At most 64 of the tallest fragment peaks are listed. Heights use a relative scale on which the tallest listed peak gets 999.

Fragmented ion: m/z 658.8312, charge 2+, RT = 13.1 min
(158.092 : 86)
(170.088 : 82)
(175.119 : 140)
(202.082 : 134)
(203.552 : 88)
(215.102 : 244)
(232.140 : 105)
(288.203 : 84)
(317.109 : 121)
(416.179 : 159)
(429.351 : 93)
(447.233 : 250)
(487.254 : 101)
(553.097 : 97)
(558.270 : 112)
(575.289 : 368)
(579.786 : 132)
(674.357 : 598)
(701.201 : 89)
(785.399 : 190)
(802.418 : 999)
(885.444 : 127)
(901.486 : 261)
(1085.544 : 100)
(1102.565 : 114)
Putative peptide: VDSNVQVQSQGR (prob. 99%)
Mods: none | Formula: C52H89N19O21 | Calculated mass: 1315.6480 Da | Explained intensity: 75% | Backbone bonds with an ion: 8 of 11 | Neutral mass: 1315.648 Da
Fragment matches: 158.09 [y1-NH3], 175.12 [y1], 202.08 [internal-SN], 215.10 [b2], 232.14 [y2], 317.11 [internal-DSN], 416.18 [b4], 447.23 [y4], 575.29 [y5], 674.36 [y6], 802.42 [y7], 901.49 [y8], 1085.54 [y10-NH3], 1102.57 [y10]

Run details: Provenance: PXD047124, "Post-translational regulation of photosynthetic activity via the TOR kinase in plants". Taxon: Nicotiana benthamiana. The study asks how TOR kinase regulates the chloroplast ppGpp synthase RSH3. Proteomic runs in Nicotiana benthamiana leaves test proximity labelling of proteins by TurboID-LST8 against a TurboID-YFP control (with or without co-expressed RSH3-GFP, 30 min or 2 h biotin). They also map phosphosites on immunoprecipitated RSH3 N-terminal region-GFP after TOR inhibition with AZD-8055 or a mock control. Sample details: material: leaf; treatment: biotin labelling; time: 30 min; extract: streptavidin enrichment of biotinylated proteins. enzyme=trypsin. Data were collected with HCD fragmentation on Q Exactive.